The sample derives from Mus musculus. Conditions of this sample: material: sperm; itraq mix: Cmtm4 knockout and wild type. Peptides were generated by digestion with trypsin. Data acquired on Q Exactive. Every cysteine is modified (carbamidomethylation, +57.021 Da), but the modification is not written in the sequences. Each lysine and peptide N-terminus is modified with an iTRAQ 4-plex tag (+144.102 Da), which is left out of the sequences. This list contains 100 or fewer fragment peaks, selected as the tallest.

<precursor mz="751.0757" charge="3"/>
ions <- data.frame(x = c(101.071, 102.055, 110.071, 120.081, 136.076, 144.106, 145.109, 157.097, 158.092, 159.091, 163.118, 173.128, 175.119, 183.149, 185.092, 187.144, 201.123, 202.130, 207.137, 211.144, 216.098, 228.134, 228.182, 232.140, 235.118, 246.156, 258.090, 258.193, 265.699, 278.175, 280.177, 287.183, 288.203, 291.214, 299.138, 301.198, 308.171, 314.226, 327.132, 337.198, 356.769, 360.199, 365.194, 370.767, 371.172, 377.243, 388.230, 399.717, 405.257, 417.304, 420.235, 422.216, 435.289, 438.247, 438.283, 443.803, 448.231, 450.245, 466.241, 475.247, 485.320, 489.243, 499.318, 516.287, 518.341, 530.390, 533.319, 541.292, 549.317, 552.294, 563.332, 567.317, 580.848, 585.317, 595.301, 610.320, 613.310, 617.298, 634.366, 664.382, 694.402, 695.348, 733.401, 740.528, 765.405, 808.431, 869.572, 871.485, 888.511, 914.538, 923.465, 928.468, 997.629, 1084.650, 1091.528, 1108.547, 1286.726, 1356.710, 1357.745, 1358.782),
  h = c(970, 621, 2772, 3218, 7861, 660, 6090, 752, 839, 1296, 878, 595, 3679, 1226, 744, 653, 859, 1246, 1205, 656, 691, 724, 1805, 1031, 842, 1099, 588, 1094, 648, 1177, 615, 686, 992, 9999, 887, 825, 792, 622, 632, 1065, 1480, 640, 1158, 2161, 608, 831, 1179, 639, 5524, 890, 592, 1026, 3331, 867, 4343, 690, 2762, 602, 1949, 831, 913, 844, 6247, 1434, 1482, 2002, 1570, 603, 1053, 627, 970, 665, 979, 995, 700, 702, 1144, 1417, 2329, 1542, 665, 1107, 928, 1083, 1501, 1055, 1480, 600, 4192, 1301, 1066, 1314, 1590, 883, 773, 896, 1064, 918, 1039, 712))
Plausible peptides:
* KLPIEQYYYMTQNK (99%)
Mods: only the fixed ones
Chemical formula: C96[13C]9H163N22[15N]3O27S
Explained intensity: 42%
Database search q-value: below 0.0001
Protein match: Sperm-associated microtubule inner protein 4 (Spmip4, Q9D5Y0)
Taxon: Mus musculus
Order not shown by the fragments: none
Labelled peaks:
101.071  imm. Q
102.055  imm. E
136.076  imm. Y
145.109  tag ion
265.699  b2^2
291.214  y1
314.226  b3^2
370.767  b4^2
388.230  y2-NH3
405.257  y2
417.304  b1
435.289  b5^2
499.318  b6^2
516.287  y3-NH3
530.390  b2
533.319  y3
580.848  b7^2
634.366  y4
740.528  b4
765.405  y5
869.572  b5
928.468  y6
997.629  b6
1091.528  y7